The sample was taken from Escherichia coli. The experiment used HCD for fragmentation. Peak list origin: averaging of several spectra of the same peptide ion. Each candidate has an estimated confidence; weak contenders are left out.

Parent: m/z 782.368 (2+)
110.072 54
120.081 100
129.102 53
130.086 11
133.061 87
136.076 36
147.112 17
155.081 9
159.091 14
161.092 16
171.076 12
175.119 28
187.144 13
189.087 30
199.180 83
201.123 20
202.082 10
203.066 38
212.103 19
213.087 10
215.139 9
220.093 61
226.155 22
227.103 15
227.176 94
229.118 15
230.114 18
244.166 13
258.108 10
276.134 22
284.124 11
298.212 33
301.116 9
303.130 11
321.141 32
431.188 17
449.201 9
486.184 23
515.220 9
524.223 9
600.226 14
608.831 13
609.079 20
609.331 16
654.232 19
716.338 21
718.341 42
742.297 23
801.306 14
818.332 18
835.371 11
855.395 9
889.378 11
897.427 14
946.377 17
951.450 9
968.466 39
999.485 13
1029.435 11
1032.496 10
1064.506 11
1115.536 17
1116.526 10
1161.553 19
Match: IIAPEGSDNAFQTSN
Probability correct: 99%
Alternatives: nothing close
PTMs: none
Formula: C66H102N18O26
Theoretical neutral mass: 1562.7213 Da
From protein: Glutamate synthase [NADPH] small chain (gltD, P09832)
Residues: 422-436
Order not shown by the fragments: P4-N9
Fragment annotation: {"y1": 133.061, "y2": 220.093, "y3": 321.141, "y4": 449.201, "b2": 227.176, "b3": 298.212, "b9": 897.427, "b10": 968.466, "b11": 1115.536, "y2-H2O": 202.082, "y2-NH3": 203.066, "y3-H2O": 303.130, "y4-H2O": 431.188, "b10-NH3": 951.450, "a2": 199.180, "internal TS-CO": 161.092, "internal TS-H2O": 171.076, "internal TS": 189.087, "internal QT-H2O": 212.103, "internal PE": 227.103, "internal QT": 230.114, "internal FQ": 276.134, "internal PEG": 284.124, "internal DNA": 301.116, "internal PEGSD": 486.184, "internal PEGSDN": 600.226, "immonium F": 120.081, "b11 13C": 1116.526}